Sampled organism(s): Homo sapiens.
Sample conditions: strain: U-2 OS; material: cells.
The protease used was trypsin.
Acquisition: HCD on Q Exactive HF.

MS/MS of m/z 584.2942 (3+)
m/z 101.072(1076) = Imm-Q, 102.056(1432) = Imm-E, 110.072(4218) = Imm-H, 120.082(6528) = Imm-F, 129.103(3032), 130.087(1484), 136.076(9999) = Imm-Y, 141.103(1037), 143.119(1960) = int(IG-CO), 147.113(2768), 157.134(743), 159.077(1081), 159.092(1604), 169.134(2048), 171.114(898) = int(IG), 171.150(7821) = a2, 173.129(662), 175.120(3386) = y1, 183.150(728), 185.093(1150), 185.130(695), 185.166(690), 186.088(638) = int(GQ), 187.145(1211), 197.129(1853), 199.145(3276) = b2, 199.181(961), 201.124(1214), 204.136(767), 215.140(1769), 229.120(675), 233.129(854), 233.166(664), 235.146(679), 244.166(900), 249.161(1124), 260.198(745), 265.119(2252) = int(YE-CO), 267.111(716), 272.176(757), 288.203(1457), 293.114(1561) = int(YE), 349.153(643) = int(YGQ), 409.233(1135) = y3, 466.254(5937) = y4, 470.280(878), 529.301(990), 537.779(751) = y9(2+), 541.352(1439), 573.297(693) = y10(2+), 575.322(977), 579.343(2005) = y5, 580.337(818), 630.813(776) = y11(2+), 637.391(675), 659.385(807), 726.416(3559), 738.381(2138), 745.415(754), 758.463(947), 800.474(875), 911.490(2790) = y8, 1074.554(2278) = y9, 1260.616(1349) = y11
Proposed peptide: VVYEN[+0.9840]AYGQFIGPHR
Confidence: confident, 99%
Calculated mass: 1749.8475 Da; Precursor mass error: +7.6 ppm; Share of listed intensity explained: 56%; Organism: Homo sapiens